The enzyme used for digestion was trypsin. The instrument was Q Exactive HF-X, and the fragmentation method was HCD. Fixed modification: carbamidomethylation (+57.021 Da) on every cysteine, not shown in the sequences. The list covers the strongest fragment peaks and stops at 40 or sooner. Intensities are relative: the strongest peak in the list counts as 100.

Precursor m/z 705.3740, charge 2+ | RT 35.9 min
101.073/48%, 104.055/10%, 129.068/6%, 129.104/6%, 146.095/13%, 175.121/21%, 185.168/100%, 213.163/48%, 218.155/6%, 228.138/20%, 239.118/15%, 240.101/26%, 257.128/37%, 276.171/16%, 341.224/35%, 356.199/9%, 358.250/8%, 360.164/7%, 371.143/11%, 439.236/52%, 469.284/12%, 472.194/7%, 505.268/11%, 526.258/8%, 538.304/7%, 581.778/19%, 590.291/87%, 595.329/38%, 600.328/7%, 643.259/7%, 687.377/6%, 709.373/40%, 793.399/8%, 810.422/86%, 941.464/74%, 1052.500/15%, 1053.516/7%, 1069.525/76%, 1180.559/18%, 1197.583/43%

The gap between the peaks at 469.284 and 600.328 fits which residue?
Spacing 131.044 -> methionine (M), residue mass 131.040.

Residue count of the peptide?
12 residues.

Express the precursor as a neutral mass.
1408.733 Da. Working: subtract the proton mass 1.00728 from the m/z, then multiply by 2.

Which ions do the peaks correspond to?
175.121 [y1+ +R]; 276.171 [y2+ +T]; 439.236 [y3+ +Y]; 538.304 [y4+ +V]; 595.329 [y5+ +G]; 709.373 [y6+ +N]; 810.422 [y7+ +T]; 941.464 [y8+ +M]; 1069.525 [y9+ +Q]; 1197.583 [y10+ +Q]; 213.163 [b2+ +IV]; 341.224 [b3+ +Q]; 469.284 [b4+ +Q]; 600.328 [b5+ +M]; 793.399 [y7-NH3+]; 1052.500 [y9-NH3+]; 526.258 [y9-H2O++]; 1180.559 [y10-NH3+]; 590.291 [y10-H2O++]; 185.168 [a2+]; 228.138 [internal VQ]; 257.128 [internal QQ]; 356.199 [internal VQQ]; 101.073 [imm. Q]; 104.055 [imm. M]

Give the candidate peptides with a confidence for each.
IVQQMTNGVYTR (prob. 0.99)

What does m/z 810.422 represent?
The peak at m/z 810.422 is assigned to y7+, which represents the last 7 residues (TNGVYTR), charge 1+.

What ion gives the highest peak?
The ion at m/z 185.168 is a2+, corresponding to the first 2 residues (IV), charge 1+, minus CO.

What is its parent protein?
Aspartate carbamoyltransferase (pyrB, A0A2R8A043, Carnobacterium divergens), residues 284 to 295.